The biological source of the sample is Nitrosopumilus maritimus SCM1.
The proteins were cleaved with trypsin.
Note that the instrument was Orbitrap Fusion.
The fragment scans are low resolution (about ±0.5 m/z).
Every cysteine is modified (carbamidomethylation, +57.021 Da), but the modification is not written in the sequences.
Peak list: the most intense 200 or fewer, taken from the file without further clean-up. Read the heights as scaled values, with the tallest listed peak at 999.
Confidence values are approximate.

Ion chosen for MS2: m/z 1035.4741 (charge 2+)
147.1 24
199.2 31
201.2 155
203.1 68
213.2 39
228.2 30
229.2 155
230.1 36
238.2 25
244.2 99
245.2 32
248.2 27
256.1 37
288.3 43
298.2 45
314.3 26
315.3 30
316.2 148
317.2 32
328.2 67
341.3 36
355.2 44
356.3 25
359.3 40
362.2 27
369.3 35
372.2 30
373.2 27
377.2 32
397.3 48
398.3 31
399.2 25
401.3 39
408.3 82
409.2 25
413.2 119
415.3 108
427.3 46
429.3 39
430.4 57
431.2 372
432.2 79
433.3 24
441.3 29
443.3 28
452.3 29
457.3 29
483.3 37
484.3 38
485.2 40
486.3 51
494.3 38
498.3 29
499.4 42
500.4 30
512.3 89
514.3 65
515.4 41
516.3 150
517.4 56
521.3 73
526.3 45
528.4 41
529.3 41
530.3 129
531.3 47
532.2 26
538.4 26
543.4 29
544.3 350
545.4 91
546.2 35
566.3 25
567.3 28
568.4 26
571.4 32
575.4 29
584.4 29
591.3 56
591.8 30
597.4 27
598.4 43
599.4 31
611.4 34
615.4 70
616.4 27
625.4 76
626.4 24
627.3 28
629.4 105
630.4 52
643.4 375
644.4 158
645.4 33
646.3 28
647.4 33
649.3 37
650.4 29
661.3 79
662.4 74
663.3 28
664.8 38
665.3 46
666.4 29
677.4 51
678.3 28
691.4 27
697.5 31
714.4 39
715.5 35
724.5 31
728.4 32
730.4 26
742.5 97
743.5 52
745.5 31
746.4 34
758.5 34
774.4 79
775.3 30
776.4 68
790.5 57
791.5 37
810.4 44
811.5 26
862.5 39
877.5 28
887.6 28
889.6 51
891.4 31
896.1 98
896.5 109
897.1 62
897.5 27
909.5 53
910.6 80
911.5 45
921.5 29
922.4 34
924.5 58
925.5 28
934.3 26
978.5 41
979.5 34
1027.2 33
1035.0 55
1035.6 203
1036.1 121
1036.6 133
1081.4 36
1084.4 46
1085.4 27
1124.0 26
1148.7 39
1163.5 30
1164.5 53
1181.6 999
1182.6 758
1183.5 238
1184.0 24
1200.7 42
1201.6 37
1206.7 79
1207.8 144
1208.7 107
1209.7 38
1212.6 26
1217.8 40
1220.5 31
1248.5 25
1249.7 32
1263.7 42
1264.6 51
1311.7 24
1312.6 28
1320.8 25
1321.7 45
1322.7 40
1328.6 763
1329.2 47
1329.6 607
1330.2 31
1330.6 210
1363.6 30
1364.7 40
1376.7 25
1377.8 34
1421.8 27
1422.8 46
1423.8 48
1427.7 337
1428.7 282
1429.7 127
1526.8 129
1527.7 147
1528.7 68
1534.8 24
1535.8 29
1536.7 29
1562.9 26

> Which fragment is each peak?
1181.6 (y9), 1328.6 (y10), 1182.6 (y9+i), 643.4 (b6), 431.2 (b4), 544.3 (b5), 1427.7 (y11), 1428.7 (y11+i), 644.4 (b6+i), 229.2 (b2), 201.2 (a2), 516.3 (a5), 316.2 (b3), 1527.7 (y12+i), 1526.8 (y12), 413.2 (b4-18), 742.5 (b7), 545.4 (b5+i), 408.3 (y3), 432.2 (b4+i), 625.4 (b6-18), 521.3 (y4), 615.4 (a6), 924.5 (y7), 1164.5 (y9-17), 743.5 (b7+i), 889.6 (b8), 298.2 (b3-18), 526.3 (b5-18), 810.4 (y6), 288.3 (a3), 724.5 (b7-18), 1163.5 (y9-18), 650.4 (y5), 925.5 (y7+i), 248.2 (y2), 811.5 (y6+i), 409.2 (y3+i), 147.1 (y1), 626.4 (b6-18+i)

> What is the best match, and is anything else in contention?
1. DLSDIVVFPCNCEICTK: confident

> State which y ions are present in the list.
y1, y2, y3, y4, y5, y6, y7, y9, y10, y11 and y12.

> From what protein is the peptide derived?
tRNA-guanine(15) transglycosylase (tgtA, A9A4X8), residues 267 to 283.